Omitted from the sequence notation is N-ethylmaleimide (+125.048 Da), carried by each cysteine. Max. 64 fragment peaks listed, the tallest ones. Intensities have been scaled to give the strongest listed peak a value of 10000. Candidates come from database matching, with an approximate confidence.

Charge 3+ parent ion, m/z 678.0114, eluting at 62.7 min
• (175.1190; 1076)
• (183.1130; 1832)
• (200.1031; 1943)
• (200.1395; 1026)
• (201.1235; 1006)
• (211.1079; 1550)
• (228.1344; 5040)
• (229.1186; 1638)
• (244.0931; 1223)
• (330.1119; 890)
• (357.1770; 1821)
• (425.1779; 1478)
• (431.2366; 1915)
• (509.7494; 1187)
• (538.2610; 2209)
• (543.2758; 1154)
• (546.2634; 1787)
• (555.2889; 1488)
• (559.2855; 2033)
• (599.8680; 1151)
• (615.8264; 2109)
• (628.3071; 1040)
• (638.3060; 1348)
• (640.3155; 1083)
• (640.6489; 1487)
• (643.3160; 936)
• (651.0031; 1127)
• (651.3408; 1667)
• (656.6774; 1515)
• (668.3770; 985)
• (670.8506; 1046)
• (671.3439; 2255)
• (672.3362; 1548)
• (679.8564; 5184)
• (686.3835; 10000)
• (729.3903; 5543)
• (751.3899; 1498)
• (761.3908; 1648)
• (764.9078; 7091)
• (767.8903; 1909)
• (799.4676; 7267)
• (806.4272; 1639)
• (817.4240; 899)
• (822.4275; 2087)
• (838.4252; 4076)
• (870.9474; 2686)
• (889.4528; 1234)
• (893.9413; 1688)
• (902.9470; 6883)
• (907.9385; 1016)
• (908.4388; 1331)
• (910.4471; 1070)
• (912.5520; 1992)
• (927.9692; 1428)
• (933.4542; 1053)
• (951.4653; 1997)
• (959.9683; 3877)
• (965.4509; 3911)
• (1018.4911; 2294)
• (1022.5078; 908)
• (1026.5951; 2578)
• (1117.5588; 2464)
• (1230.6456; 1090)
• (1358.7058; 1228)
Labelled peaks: {"175.1190": "y1+", "200.1395": "a2+", "201.1235": "internal VE-CO", "211.1079": "b2-NH3+", "228.1344": "b2+", "229.1186": "internal VE", "244.0931": "internal NE", "357.1770": "b3+", "431.2366": "y3+", "509.7494": "y8++", "546.2634": "y4+", "559.2855": "y9++", "615.8264": "y10++", "640.3155": "y16+++", "640.6489": "y16+++ iso1", "656.6774": "p-CH4SO+++", "670.8506": "y11-H2O++", "671.3439": "y11-NH3++", "672.3362": "p-NH3+++", "679.8564": "y11++", "729.3903": "y12++", "761.3908": "y6+", "764.9078": "y13++", "806.4272": "y14-CH4SO++", "838.4252": "y14++", "870.9474": "y15-CH4SO++", "889.4528": "y7+", "893.9413": "y15-H2O++", "902.9470": "y15++", "927.9692": "y16-CH4SO++", "959.9683": "y16++", "1018.4911": "y8+", "1117.5588": "y9+", "1230.6456": "y10+", "1358.7058": "y11+"}
Best hit: INEM(ox)AVQIVEQSKDQQR (prob. 99%)
Mass error: +3.4 ppm | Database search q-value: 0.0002 | Source protein: T-complex protein 1 subunit eta (CCT7, Q9VHL2) | Location: 135-151 | Precursor neutral mass: 2031.012 Da

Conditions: Origin (species): Drosophila melanogaster. Conditions of this sample: strain: S2R+; material: cells; silac mix: Hakai knockdown (heavy) vs lacZ control knockdown (light), forward. Proteins were digested with trypsin. Run on Q Exactive Plus, fragmented with HCD.